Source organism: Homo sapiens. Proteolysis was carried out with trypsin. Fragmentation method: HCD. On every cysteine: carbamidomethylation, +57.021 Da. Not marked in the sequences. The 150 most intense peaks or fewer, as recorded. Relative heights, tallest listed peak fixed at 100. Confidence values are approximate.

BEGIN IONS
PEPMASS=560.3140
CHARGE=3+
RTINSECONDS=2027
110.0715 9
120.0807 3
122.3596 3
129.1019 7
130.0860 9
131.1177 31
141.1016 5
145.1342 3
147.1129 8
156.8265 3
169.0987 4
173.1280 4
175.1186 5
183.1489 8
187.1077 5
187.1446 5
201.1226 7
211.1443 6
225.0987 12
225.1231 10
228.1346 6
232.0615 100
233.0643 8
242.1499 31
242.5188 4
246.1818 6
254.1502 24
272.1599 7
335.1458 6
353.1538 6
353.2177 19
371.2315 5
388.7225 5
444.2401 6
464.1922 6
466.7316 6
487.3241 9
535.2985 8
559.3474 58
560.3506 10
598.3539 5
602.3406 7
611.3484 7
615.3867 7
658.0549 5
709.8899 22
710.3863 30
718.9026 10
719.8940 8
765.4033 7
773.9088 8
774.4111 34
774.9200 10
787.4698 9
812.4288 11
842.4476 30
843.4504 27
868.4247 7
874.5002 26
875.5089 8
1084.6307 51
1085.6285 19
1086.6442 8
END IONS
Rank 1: LQQSHPLSATQIQVK as its M+1 isotope
Confidence: probable, 90%
Molecular formula: C73H124N22O23; Calculated mass: 1676.9210 Da; From protein: Spectrin alpha chain, non-erythrocytic 1 (SPTAN1, Q13813); Taxon: Homo sapiens; Observed mass: 1677.920 Da (M+1 peak); Order taken from the database: L1-Q2, Q3-S4, P6-L7, A9-T10, I12-Q13
Peak annotations:
147.1129  y1
246.1818  y2
487.3241  y4
615.3867  y5
787.4698  y7
874.5002  y8
1084.6307  y10
611.3484  y11(2+)
718.9026  y13(2+)
242.1499  b2
129.1019  y1-H2O
130.0860  y1-NH3
598.3539  y5-NH3
602.3406  y11-H2O(2+)
709.8899  y13-H2O(2+)
710.3863  y13-NH3(2+)
774.4111  y14-NH3(2+)
225.1231  b2-NH3
173.1280  internal-LS-CO
183.1489  internal-PL-CO
201.1226  internal-LS
211.1443  internal-PL
225.0987  internal-SH
228.1346  internal-QV
254.1502  internal-LSA-H2O
272.1599  internal-LSA
110.0715  imm. H
875.5089  y8 M+1
1085.6285  y10 M+1